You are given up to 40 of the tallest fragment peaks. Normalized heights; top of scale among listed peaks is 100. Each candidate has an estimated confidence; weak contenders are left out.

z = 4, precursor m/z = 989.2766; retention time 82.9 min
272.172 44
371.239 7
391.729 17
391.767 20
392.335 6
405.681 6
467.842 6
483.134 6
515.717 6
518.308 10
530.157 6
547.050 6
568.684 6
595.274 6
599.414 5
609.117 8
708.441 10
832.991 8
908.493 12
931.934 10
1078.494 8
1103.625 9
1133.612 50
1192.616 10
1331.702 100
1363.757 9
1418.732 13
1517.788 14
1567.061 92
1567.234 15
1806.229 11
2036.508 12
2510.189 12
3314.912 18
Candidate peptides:
1. LRLEPVFTFGQLDKYVFTGPLNSPTPQQYVFVPR (good, 90%)
Calculated monoisotopic mass: 3953.0880 Da
Explained intensity: 44%
Bond coverage: 9 of 33
Measured neutral mass: 3953.077 Da
Residues the ladder does not order: L1-V6, F7-F9, G10-N22, P24-T25, P26-Q27, Q28-V30, P33-R34
Matched peaks: 272.172 y2 | 371.239 y3 | 518.308 y4 | 908.493 y7 | 1133.612 y9 | 1331.702 y11 | 1418.732 y12 | 708.441 b6 | 1103.625 b9

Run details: Taxonomy: Schistosoma mansoni. Experimental condition: material: esophageal fragment; time: adult, 45 days after mouse infection. Enzyme used for proteolysis: trypsin.